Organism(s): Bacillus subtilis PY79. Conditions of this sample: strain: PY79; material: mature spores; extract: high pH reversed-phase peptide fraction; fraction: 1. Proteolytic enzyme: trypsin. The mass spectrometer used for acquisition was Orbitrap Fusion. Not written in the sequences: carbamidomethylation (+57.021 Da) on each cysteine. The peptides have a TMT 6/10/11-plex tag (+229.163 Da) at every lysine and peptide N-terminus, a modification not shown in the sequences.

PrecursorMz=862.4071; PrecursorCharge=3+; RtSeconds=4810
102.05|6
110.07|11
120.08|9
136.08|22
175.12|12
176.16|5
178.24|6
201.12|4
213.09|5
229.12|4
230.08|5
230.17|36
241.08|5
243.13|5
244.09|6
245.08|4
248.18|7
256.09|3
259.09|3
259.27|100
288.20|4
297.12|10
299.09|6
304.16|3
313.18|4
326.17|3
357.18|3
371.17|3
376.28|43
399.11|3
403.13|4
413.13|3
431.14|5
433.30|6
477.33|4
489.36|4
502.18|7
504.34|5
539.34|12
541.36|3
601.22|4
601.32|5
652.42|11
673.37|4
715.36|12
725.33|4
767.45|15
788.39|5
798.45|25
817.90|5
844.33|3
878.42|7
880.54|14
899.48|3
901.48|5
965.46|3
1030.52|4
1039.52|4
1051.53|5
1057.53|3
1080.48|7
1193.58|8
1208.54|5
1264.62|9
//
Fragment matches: y1 (175.12), y5 (673.37), y6 (788.39), y7 (901.48), y8 (1030.52), y9 (1193.58), y10 (1264.62), b3 (601.32), b4 (715.36), b5 (878.42), b6 (965.46), b7 (1080.48), b8 (1208.54), imm. E (102.05), imm. Y (136.08), intact tag (230.17)
Possible sequences:
#1 NEQNYSDQIAYEIDQEIQR | 90%
Explained intensity: 26%
Source protein: ATP-dependent zinc metalloprotease FtsH (ftsH, P37476)
Position in protein: 541-559
Precursor neutral mass: 2584.199 Da
Peptide ends: one end was not made by the enzyme